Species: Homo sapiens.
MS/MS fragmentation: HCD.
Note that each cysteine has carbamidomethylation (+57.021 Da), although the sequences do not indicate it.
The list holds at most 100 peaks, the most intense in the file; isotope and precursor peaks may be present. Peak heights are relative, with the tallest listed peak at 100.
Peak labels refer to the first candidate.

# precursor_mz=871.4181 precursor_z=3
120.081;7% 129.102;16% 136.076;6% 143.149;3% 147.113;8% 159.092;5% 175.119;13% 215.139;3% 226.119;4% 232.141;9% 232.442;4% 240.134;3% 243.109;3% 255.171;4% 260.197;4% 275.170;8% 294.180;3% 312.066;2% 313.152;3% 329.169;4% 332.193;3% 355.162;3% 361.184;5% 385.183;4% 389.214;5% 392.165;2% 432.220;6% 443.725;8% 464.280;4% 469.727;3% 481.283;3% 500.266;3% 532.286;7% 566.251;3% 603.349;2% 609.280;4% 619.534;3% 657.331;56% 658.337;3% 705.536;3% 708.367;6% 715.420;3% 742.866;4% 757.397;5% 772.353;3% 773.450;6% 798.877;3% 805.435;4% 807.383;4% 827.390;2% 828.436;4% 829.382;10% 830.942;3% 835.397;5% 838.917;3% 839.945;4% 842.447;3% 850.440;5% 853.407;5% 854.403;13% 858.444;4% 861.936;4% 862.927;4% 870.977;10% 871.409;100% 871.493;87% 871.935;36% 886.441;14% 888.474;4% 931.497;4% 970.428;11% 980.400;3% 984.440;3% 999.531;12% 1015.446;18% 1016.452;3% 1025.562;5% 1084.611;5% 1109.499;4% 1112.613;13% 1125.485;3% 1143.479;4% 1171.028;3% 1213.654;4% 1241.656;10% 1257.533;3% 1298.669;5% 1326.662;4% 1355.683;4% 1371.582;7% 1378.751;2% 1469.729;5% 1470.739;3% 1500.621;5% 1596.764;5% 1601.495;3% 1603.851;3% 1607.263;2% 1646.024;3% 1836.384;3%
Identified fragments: 120.081 = imm F; 175.119 = y1; 226.119 = internal PQ; 232.141 = y2; 243.109 = internal NQ; 329.169 = y6^2; 355.162 = internal PQE; 361.184 = y3; 432.220 = y4; 443.725 = b7^2; 500.266 = b8^2; 532.286 = b4; 657.331 = y6; 658.337 = y6 13C; 757.397 = b6; 772.353 = y7; 829.382 = y8; 858.444 = a7; 871.409 = precursor^3; 886.441 = b7; 999.531 = b8; 1015.446 = y10; 1016.452 = y10 13C; 1084.611 = a9; 1112.613 = b9; 1125.485 = y11-H2O; 1143.479 = y11; 1213.654 = a10; 1241.656 = b10; 1257.533 = y12; 1298.669 = b11; 1355.683 = b12; 1371.582 = y14; 1469.729 = b13; 1470.739 = b13 13C; 1500.621 = y15
Proposed peptides:
1. FLRDPQELLEGGNQGEGDPQAEGR	confident, 99%
Modified residues: none
Elemental formula: C109H170N34O41
Monoisotopic mass: 2611.2263 Da
Mass error: +2.4 ppm
Intensity explained: 49%
Backbone bonds with an ion: 17 of 23
Species: Homo sapiens
Measured neutral mass: 2611.232 Da